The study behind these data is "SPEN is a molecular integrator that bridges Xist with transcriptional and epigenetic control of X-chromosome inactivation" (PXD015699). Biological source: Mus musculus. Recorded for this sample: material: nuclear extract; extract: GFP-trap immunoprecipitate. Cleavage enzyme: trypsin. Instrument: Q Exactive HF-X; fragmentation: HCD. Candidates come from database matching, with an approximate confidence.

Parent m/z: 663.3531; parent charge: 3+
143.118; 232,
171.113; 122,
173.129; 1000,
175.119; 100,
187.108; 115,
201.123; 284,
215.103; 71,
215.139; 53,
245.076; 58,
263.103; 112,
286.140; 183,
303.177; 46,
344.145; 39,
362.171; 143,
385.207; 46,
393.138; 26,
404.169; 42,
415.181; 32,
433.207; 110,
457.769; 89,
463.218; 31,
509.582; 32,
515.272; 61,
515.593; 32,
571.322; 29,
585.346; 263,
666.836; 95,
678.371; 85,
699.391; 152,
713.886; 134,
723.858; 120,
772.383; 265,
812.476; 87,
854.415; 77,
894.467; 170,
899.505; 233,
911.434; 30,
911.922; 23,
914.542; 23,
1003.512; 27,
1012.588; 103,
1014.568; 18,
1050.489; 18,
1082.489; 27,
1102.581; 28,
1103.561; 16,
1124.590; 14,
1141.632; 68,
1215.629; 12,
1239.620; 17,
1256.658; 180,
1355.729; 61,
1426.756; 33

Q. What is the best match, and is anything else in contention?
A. TVFDVAVDELSLNPGKQR (prob. 99%)

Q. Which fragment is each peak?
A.
173.129	a2
175.119	y1
187.108	internal DV-CO
201.123	b2
215.103	internal DV
245.076	internal DE
263.103	internal FD
303.177	y2
344.145	internal VDE
362.171	internal VFD
415.181	internal AVDE
433.207	internal FDVA
463.218	b4
571.322	y10^2
585.346	y5
678.371	y12^2
699.391	y6
713.886	y13^2
812.476	y7
894.467	y16^2
899.505	y8
1012.588	y9
1141.632	y10
1256.658	y11
1355.729	y12
1426.756	y13
Probably co-isolated: GLDVEDVKFVINYDYPNSSEDYIHRIGR (5+, m/z 663.53): b2 171.113, b3 286.140, b4 385.207, b9 1003.512, b10 1102.581